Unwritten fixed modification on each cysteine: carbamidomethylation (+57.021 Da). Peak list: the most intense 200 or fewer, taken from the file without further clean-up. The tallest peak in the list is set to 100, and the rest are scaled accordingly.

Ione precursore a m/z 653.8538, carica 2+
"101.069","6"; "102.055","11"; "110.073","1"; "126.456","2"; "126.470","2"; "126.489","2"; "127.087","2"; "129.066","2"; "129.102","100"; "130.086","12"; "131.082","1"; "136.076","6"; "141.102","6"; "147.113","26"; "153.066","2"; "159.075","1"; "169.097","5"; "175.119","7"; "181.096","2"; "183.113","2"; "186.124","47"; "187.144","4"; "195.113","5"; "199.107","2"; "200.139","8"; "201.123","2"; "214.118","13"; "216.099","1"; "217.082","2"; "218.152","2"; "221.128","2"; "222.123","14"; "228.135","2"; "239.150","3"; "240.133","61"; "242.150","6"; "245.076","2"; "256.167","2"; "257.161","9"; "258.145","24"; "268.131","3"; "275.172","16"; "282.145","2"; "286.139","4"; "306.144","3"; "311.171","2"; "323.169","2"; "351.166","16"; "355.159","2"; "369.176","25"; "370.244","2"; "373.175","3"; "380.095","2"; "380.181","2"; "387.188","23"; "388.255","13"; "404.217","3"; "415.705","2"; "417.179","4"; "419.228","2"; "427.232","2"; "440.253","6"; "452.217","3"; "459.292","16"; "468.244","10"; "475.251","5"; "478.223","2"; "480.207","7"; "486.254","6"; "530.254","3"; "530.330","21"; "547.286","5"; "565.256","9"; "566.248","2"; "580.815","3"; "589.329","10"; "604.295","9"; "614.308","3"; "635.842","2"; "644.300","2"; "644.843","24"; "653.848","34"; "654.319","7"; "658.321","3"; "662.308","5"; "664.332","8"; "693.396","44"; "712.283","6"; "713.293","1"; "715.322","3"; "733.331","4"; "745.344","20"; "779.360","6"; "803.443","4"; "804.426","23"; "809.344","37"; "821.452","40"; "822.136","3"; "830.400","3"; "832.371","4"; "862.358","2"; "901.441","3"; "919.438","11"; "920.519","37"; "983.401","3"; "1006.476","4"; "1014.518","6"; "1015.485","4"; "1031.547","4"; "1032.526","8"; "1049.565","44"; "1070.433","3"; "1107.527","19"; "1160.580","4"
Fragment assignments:
101.069 → imm. Q
102.055 → a1
129.102 → y1-H2O
130.086 → y1-NH3
136.076 → imm. Y
147.113 → y1
200.139 → internal-VQ-CO
228.135 → internal-VQ
240.133 → b2-H2O
242.150 → internal-LQ
256.167 → internal-AAL
257.161 → y2-H2O
258.145 → b2
275.172 → y2
306.144 → internal-YAA
369.176 → b3-H2O
370.244 → y3-H2O
380.181 → b6-H2O^2
387.188 → b3
388.255 → y3
415.705 → b7-H2O^2
419.228 → internal-YAAL
459.292 → y4
468.244 → b4-H2O
486.254 → b4
530.330 → y5
580.815 → y10-NH3^2
589.329 → y10^2
614.308 → b5
644.843 → precursor-H2O^2
693.396 → y6
804.426 → y7-NH3
821.452 → y7
830.400 → b7-H2O
901.441 → b8-H2O
919.438 → b8
920.519 → y8
1014.518 → b9-H2O
1031.547 → y9-H2O
1032.526 → b9
1049.565 → y9
1160.580 → b10
Assignment: EKEVQYAALQK
Est. probability: 0.99
Elemental formula: C58H95N15O19
Calculated mass: 1305.6929 Da
Error: +0.1 ppm
Bond coverage: 10 of 10
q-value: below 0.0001
Protein match: Protein BZZ1 (SMACR_03228, A0A8S8ZU97)
Residues: 145-155
Species: Sordaria macrospora
Observed mass: 1305.693 Da
Order not shown by the fragments: none

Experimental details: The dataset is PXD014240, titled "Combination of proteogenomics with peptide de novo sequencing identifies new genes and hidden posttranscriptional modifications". The material is from Sordaria macrospora. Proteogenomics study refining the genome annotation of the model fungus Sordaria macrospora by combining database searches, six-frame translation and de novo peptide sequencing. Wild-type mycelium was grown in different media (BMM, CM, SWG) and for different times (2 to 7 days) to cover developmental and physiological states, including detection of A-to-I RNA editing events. Peptides were produced with trypsin as the protease.